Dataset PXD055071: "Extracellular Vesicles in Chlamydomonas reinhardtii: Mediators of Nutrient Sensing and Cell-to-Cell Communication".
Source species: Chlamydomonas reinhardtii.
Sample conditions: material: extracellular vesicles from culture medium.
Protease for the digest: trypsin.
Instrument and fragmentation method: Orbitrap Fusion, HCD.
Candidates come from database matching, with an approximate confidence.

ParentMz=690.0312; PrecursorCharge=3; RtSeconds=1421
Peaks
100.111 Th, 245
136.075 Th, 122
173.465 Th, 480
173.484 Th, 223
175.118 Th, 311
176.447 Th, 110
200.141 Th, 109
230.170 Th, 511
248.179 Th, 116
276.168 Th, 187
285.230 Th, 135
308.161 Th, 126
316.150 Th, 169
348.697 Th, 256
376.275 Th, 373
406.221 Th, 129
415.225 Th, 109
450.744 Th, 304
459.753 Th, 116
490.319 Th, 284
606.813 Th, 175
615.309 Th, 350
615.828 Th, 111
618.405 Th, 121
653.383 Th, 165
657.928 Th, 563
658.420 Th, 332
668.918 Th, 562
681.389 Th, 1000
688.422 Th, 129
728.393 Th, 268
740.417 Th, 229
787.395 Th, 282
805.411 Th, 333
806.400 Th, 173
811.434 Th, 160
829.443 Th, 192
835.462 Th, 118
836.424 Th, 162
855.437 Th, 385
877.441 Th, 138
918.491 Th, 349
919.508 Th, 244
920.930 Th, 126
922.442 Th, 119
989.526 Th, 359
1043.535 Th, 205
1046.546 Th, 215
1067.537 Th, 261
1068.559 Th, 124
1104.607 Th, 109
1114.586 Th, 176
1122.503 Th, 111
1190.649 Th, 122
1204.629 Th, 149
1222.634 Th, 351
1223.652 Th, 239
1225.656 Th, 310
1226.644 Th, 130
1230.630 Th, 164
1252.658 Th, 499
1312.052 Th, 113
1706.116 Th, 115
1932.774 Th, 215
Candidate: (+229.16)-GC(+57.02)PALTVN(+0.98)AVDSYNK(+229.16)
Match probability: 0.98
PTMs: a TMT 6/10/11-plex tag on the N-terminus, carbamidomethylation on C2, deamidation on N8 and a TMT 6/10/11-plex tag on K15 | Monoisotopic mass: 2067.0712 Da | Explained intensity: 26% | Precursor neutral mass: 2067.072 Da
Fragment assignments:
m/z 136.075: imm. Y
m/z 230.170: cleaved tag
m/z 316.150: internal TVN(+0.98)
m/z 376.275: y1
m/z 490.319: y2
m/z 615.309: b4
m/z 653.383: y3
m/z 728.393: b5
m/z 740.417: y4
m/z 811.434: y13^2
m/z 829.443: b6
m/z 855.437: y5
m/z 1043.535: b8
m/z 1114.586: b9
m/z 1222.634: y9-NH3